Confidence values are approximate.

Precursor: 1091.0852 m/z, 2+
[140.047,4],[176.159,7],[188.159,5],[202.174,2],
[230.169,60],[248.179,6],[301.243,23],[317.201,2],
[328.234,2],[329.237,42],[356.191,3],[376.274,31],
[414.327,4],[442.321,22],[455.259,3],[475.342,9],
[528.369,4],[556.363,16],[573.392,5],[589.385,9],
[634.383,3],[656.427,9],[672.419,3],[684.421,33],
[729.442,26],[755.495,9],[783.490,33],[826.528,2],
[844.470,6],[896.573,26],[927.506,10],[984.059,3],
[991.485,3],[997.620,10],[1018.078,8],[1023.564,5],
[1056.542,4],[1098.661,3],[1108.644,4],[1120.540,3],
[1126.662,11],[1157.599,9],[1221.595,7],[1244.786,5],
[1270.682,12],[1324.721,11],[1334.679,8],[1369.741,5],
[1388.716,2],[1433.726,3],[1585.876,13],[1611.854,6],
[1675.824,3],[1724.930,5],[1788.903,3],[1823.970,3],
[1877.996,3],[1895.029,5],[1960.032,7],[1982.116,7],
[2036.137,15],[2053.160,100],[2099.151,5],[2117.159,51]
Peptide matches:
* (tmt)-VINQVLTEM(ox)DGM(ox)NVK(tmt), probability 99%
Modifications: a TMT 6/10/11-plex tag on the N-terminus, oxidation on M9, oxidation on M12 and a TMT 6/10/11-plex tag on K15
Chemical formula: C87[13C]8H163N21[15N]2O30S2
Calculated monoisotopic mass: 2180.1587 Da
Mass error: -1.3 ppm
From protein: vesicle-fusing ATPase (NEMVEDRAFT_v1g190325, A7SJ61)
Measured neutral mass: 2180.156 Da
Residues the ladder does not order: M9-D10, G11-M12
Labelled peaks:
[140.047,4] unassigned,[176.159,7] unassigned,[188.159,5] unassigned,[202.174,2] unassigned,
[230.169,60] tag ion,[248.179,6] unassigned,[301.243,23] a1,[317.201,2] unassigned,
[328.234,2] unassigned,[329.237,42] b1,[356.191,3] internal-INQ,[376.274,31] y1,
[414.327,4] a2,[442.321,22] b2,[455.259,3] internal-INQV,[475.342,9] y2,
[528.369,4] a3,[556.363,16] b3,[573.392,5] unassigned,[589.385,9] y3,
[634.383,3] unassigned,[656.427,9] a4,[672.419,3] y4-CH4SO,[684.421,33] b4,
[729.442,26] y5-CH4SO,[755.495,9] a5,[783.490,33] b5,[826.528,2] unassigned,
[844.470,6] y6-CH4SO,[896.573,26] b6,[927.506,10] unassigned,[984.059,3] unassigned,
[991.485,3] unassigned,[997.620,10] b7,[1018.078,8] unassigned,[1023.564,5] unassigned,
[1056.542,4] unassigned,[1098.661,3] a8,[1108.644,4] b8-H2O,[1120.540,3] y8-CH4SO,
[1126.662,11] b8,[1157.599,9] unassigned,[1221.595,7] y9-CH4SO,[1244.786,5] unassigned,
[1270.682,12] unassigned,[1324.721,11] b10-CH4SO,[1334.679,8] y10-CH4SO,[1369.741,5] unassigned,
[1388.716,2] b10,[1433.726,3] unassigned,[1585.876,13] unassigned,[1611.854,6] unassigned,
[1675.824,3] unassigned,[1724.930,5] unassigned,[1788.903,3] unassigned,[1823.970,3] unassigned,
[1877.996,3] unassigned,[1895.029,5] unassigned,[1960.032,7] unassigned,[1982.116,7] unassigned,
[2036.137,15] unassigned,[2053.160,100] unassigned,[2099.151,5] unassigned,[2117.159,51] unassigned

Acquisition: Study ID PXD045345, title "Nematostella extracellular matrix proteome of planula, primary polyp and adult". Sample: Nematostella vectensis. Sample conditions: material: decellularized mesoglea (extracellular matrix). The enzyme used for digestion was trypsin. The mass spectrometer was Q Exactive.